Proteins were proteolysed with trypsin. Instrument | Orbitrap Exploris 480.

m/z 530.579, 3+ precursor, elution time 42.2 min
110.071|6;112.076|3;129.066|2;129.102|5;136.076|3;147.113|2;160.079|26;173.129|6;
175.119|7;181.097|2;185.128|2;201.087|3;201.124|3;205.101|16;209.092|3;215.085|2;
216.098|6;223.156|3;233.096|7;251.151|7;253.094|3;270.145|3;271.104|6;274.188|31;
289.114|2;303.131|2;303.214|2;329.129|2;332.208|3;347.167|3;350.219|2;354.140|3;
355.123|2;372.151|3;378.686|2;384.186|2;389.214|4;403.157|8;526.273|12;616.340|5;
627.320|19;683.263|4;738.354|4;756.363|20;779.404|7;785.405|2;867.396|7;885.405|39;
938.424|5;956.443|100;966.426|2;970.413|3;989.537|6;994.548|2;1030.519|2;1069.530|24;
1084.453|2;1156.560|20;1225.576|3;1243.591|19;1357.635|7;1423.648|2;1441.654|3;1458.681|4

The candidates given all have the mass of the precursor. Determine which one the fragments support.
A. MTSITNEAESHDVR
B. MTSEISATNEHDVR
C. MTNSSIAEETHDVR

Which one? C, MTNSSIAEETHDVR.

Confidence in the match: confident
Labelled peaks: 110.071 = Imm-H, 173.129 = internal-SI-CO, 175.119 = y1, 185.128 = internal-IA, 201.087 = internal-AE, 201.124 = internal-SI, 205.101 = a2, 215.085 = b2-H2O, 216.098 = internal-TN, 233.096 = b2, 253.094 = internal-HD, 271.104 = internal-NSS-H2O, 274.188 = y2, 289.114 = internal-NSS, 303.131 = internal-TNS, 329.129 = b3-H2O, 354.140 = internal-THD, 378.686 = y6++, 389.214 = y3, 526.273 = y4, 627.320 = y5, 738.354 = y6-H2O, 756.363 = y6, 867.396 = y7-H2O, 885.405 = y7, 956.443 = y8, 1069.530 = y9, 1156.560 = y10, 1225.576 = y11-H2O, 1243.591 = y11, 1357.635 = y12, 1441.654 = y13-NH3, 1458.681 = y13